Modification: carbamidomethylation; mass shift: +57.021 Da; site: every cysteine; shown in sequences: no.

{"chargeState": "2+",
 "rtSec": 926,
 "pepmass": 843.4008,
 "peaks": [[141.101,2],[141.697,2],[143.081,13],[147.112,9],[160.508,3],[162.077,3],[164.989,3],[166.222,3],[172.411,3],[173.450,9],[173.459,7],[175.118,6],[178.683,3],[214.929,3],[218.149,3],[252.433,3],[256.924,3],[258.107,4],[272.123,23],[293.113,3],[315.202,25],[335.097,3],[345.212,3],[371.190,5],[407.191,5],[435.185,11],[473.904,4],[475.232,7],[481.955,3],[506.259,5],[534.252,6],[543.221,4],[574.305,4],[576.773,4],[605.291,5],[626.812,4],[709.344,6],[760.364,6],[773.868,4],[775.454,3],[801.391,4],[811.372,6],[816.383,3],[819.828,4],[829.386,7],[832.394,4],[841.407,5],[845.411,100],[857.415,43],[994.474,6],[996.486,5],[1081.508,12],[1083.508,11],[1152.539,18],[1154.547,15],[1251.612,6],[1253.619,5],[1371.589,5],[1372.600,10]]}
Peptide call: AAQ(+0.98)YVASHPGEVCPAK
Probability correct: 99%
Mass error: -0.5 ppm
Explained intensity: 48%
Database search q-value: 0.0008
Taxon: Escherichia coli
Observed mass: 1684.787 Da
Assigned peaks: 143.081 (b2); 147.112 (y1); 218.149 (y2); 272.123 (b3); 293.113 (internal Q(+0.98)Y); 315.202 (y3); 407.191 (a4); 435.185 (b4); 475.232 (y4); 506.259 (a5); 534.252 (b5); 543.221 (internal PGEVC); 574.305 (y5); 576.773 (y11++); 605.291 (b6); 760.364 (y7); 801.391 (a8); 811.372 (b8-H2O); 829.386 (b8); 857.415 (y8); 994.474 (y9); 1081.508 (y10); 1152.539 (y11); 1251.612 (y12); 1371.589 (b13)

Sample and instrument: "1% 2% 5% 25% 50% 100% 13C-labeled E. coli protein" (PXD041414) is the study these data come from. Sampled organism(s): Escherichia coli. Peptides were produced with trypsin as the protease. Instrument and fragmentation method: Orbitrap Fusion, HCD.